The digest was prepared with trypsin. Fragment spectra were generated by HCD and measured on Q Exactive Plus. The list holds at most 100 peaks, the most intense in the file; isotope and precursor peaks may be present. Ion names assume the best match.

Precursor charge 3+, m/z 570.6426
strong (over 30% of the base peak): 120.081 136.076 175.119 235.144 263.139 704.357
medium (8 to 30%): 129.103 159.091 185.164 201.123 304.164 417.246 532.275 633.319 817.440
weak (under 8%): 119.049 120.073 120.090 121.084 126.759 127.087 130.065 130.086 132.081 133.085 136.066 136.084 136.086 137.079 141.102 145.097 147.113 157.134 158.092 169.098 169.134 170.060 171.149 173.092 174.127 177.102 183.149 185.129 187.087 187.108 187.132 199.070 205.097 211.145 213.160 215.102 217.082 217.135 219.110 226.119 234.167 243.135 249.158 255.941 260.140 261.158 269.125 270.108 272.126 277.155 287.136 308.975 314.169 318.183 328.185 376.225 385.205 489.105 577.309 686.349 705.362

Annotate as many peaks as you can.
mz,ion
175.119,y(1)
304.164,y(2)
417.246,y(3)
532.275,y(4)
633.319,y(5)
704.357,y(6)
817.440,y(7)
263.139,b(2)
158.092,y(1)-NH3
287.136,y(2)-NH3
686.349,y(6)-H2O
235.144,a(2)
145.097,internal AT-CO
157.134,internal LA-CO
173.092,internal AT
177.102,internal GF-CO
185.129,internal LA
185.164,internal VL-CO
187.108,internal DV-CO
199.070,internal TD-H2O
205.097,internal GF
213.160,internal VL
215.102,internal DV
217.082,internal TD
243.135,internal LE
261.158,internal FL
272.126,internal DVG
318.183,internal GFL
328.185,internal VLD
376.225,internal YVL
385.205,internal LDVG
120.081,F immonium
136.076,Y immonium
121.084,F immonium iso1
137.079,Y immonium iso1
705.362,y(6) iso1

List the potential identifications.
#1 VYVLDVGFLATDLER (confidence 99%)

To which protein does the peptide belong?
HupE/UreJ family protein (LMG27198_10010, A0A9W6GS51, Methylocystis echinoides), residues 66 to 80.